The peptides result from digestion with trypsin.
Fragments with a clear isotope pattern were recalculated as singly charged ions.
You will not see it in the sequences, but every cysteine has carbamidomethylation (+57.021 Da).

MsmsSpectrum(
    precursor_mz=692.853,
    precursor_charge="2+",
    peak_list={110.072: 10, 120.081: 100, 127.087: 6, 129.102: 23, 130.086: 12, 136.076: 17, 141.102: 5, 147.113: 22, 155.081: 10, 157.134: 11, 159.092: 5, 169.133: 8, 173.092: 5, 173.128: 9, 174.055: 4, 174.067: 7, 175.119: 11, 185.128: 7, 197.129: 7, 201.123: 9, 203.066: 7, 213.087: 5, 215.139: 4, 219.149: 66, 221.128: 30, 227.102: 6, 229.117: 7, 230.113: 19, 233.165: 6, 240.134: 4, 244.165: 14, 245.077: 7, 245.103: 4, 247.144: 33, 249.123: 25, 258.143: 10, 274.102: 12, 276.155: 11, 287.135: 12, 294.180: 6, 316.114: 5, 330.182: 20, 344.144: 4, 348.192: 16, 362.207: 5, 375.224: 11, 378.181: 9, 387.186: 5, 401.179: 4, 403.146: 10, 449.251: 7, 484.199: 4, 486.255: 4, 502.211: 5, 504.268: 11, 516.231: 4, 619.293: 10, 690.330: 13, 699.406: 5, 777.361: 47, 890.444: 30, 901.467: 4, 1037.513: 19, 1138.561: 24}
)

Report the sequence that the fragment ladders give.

The precursor ion (m/z 692.853, charge 2+) has a neutral mass of 1383.691 Da.

y-ion series, C-terminus onward, starting at 19.018 (water plus a proton):
y1 147.113: +128.095 = K
y2 276.155: +129.042 = E
y3 375.224: +99.069 = V
y4 504.268: +129.044 = E
y5 619.293: +115.025 = D
y6 690.330: +71.037 = A
y7 777.361: +87.031 = S
y8 890.444: +113.083 = L/I
y9 1037.513: +147.069 = F
y10 1138.561: +101.048 = T
The last y ion falls 246.14 short of MH+, which corresponds to perhaps F + V (order unknown)

Start at 1.007 (a proton) and follow the b series from the N-terminus:
b2 247.144: +246.137 = perhaps F + V (order unknown)
b3 348.192: +101.048 = T

The steps fix {246.137}TFLSADEVEK, where a mass stands for residues that they leave open. Leu and Ile weigh the same, so both are written L.

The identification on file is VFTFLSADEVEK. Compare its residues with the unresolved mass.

Gap 246.137 -> VF (246.137)
The peptide's calculated mass is 1383.692 Da.

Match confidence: near certain
Peak assignments: 120.08 -> imm. F, 219.15 -> a2, 777.36 -> y7, 247.14 -> b2, 221.13 -> int(FT-CO), 890.44 -> y8, 249.12 -> int(FT), 1138.56 -> y10, 129.10 -> y1-H2O, 147.11 -> y1, 330.18 -> b3-H2O, 1037.51 -> y9, 348.19 -> b3, 690.33 -> y6, 130.09 -> y1-NH3, 274.10 -> int(SAD), 504.27 -> y4, 276.16 -> y2, 375.22 -> y3, 258.14 -> y2-H2O, 403.15 -> int(SADE), 619.29 -> y5, 173.13 -> int(LS-CO), 201.12 -> int(LS), 245.08 -> int(DE), 229.12 -> int(EV), 316.11 -> int(ADE), 362.21 -> int(TFL), 387.19 -> int(LSAD), 486.26 -> y4-H2O, 344.14 -> int(DEV)